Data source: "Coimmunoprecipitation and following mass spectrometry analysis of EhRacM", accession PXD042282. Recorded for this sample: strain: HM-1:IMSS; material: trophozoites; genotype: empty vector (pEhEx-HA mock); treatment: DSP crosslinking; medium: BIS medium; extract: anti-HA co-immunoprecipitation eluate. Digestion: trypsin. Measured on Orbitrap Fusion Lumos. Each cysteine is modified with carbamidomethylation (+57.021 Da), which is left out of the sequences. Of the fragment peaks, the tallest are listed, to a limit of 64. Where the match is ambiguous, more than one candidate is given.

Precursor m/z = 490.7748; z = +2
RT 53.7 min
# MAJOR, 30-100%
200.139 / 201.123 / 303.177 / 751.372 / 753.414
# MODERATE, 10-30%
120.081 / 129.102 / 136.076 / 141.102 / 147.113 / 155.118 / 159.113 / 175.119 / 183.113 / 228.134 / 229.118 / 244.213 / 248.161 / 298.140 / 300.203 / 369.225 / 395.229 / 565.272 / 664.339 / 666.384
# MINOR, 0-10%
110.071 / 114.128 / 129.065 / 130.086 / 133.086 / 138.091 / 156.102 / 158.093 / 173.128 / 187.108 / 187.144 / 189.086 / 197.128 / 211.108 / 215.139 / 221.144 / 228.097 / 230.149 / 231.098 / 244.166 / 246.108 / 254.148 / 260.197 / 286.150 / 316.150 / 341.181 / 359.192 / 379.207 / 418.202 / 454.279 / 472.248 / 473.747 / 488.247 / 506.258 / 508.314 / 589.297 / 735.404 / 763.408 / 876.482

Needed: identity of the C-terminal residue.
Lysine (K)

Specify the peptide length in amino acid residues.
Its length is 9 residues.

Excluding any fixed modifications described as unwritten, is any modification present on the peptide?
No, none.

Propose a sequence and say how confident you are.
1. NLSGTLFTK, probability 99%

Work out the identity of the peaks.
200.139: a2, 753.414: y7, 120.081: immonium F, 147.113: y1, 129.102: y1-H2O, 395.229: y3, 228.134: b2, 248.161: y2, 666.384: y6, 298.140: b3-NH3, 130.086: y1-NH3, 735.404: y7-H2O, 246.108: internal-SGT, 211.108: b2-NH3, 359.192: internal-LSGT, 508.314: y4, 228.097: internal-SGT-H2O, 230.149: y2-H2O

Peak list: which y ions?
y1, y2, y3, y4, y6 and y7.